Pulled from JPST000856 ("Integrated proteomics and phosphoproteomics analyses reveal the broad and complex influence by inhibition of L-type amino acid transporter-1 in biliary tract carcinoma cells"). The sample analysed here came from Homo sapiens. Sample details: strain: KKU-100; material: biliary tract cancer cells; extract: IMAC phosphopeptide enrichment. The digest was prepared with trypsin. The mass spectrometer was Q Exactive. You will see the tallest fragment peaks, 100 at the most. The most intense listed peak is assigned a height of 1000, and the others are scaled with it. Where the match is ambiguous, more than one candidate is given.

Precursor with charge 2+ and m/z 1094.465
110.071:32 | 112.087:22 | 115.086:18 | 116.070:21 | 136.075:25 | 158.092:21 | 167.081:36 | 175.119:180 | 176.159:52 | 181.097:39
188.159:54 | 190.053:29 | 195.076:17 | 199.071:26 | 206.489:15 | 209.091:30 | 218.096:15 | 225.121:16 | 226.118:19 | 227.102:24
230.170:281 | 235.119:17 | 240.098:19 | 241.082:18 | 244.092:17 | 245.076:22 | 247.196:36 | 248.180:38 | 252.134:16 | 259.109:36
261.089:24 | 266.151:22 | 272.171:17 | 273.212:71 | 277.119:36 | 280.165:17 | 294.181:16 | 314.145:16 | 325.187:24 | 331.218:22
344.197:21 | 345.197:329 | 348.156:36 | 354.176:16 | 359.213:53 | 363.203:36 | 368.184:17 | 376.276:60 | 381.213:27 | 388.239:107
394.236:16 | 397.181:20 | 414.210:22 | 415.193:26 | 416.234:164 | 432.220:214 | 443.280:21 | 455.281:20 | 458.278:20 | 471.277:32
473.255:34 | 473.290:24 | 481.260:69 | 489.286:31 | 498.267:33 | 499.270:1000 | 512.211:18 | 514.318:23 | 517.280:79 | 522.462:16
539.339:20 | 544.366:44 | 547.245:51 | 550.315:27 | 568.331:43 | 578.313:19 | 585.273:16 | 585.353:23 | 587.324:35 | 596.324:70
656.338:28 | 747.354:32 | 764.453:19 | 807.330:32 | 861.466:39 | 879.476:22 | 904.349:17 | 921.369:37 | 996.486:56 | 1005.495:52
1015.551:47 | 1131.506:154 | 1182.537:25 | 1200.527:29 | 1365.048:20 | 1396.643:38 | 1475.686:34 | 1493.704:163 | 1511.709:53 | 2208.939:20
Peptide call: [+229.1629]-DAT[+79.9663]PPVS[+79.9663]PINMEDQER
Assignment confidence: 99%
Not ruled out: -
Modifications: a TMT 6/10/11-plex tag on the N-terminus, phosphorylation on T3 and phosphorylation on S7
Elemental formula: C82[13C]4H141N22[15N]O37P2S
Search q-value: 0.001
Source protein: Transcription factor JunB (JUNB, P17275)
Position in protein: 253-268
Species: Homo sapiens
Observed mass: 2186.915 Da
Order not fixed by the main ion series: T3-S7, P8-I9, M11-E12, Q14-E15
Peak assignments: 112.087 = Imm-R-NH3, 158.092 = y1-NH3, 175.119 = y1, 230.170 = cleaved tag, 244.092 = int. DQ, 245.076 = int. ED, 261.089 = int. ME, 294.181 = int. PPV, 325.187 = int. PIN, 345.197 = b1, 388.239 = a2, 414.210 = y3-H2O, 415.193 = y3-NH3, 416.234 = b2, 432.220 = y3, 499.270 = b3-H3PO4, 547.245 = y4, 585.273 = int. PINME, 596.324 = b4-H3PO4, 747.354 = y13-H3PO4 2+, 807.330 = y6, 904.349 = y7-NH3, 921.369 = y7, 1131.506 = y9, 1200.527 = y10-H3PO4, 1396.643 = y12-H3PO4, 1493.704 = y13-H3PO4